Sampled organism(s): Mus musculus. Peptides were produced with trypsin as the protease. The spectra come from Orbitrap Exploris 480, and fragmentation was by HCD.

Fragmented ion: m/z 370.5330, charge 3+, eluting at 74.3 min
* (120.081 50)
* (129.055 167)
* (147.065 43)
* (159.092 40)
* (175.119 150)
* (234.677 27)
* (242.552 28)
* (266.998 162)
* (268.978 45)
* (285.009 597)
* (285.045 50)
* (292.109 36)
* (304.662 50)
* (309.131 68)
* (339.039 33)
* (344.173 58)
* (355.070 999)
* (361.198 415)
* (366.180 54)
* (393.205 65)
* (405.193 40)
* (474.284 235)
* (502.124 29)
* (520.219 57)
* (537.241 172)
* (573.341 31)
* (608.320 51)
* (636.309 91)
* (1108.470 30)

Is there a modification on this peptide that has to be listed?
No, nothing to report.

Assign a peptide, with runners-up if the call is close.
  GNHLDVLWR (confidence 99%)

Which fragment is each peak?
| m/z | ion |
|---|---|
| 159.092 | immonium W |
| 175.119 | y1+ |
| 309.131 | b3+ |
| 344.173 | y2-NH3+ |
| 361.198 | y2+ |
| 366.180 | int HLD |
| 474.284 | y3+ |
| 520.219 | b5-NH3+ |
| 537.241 | b5+ |
| 636.309 | b6+ |

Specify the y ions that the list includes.
y1, y2 and y3.

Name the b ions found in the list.
b3, b5 and b6.

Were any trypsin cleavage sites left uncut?
No, none.